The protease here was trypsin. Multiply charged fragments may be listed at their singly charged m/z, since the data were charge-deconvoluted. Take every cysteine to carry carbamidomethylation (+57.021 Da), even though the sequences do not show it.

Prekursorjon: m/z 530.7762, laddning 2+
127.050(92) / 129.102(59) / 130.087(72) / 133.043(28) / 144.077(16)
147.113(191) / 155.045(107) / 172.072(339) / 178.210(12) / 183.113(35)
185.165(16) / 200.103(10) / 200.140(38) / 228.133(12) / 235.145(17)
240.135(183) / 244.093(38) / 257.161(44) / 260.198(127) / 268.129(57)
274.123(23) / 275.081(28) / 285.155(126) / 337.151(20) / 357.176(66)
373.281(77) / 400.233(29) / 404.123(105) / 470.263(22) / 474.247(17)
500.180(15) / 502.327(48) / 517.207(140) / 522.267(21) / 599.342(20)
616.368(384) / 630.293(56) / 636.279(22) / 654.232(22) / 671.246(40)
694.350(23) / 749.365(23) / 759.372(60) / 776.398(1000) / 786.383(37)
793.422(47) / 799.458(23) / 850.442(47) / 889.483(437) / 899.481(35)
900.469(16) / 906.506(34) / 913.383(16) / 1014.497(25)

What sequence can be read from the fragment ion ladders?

For precursor m/z 530.7762 and charge 2+: neutral mass 1059.538 Da.

y ladder as read from the C-terminus, with water plus a proton (19.018) as the base:
y1 147.113: +128.095 = K
y2 260.198: +113.085 = L/I
y3 373.281: +113.083 = L/I
y4 502.327: +129.046 = E
y5 616.368: +114.041 = N
y6 776.398: +160.030 = C(+57.02)
y7 889.483: +113.085 = L/I
From the last y ion to the intact peptide (MH+): 171.06 = a mass that would fit G + N

Reading from the N-terminal end, the b series starts at a proton (1.007):
b2 172.072: +171.065 = a mass that would fit G + N
b3 285.155: +113.083 = L/I

What the steps support is <171.065>LCNELLK; they leave the rest open. Each L may be isoleucine.

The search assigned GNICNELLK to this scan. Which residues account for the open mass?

171.065: GN, 171.064 by calculation
The peptide's calculated mass is 1059.538 Da.

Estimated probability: 0.99
Fragment assignments: y1 = 147.113, y2 = 260.198, y3 = 373.281, y4 = 502.327, y5 = 616.368, y6 = 776.398, y7 = 889.483, b2 = 172.072, b3 = 285.155, y1-18 = 129.102, y1-17 = 130.087, y5-17 = 599.342, y6-17 = 759.372, b2-17 = 155.045, b3-17 = 268.129, b6-17 = 671.246, a2 = 144.077, a3 = 257.161, parent-17^2 = 522.267, int NI-28 = 200.140, int NI = 228.133, int NE = 244.093, int IC = 274.123, int CN = 275.081, int NEL = 357.176, int CNE = 404.123, int NELL = 470.263, int ICNE = 517.207, imm C(cam) = 133.043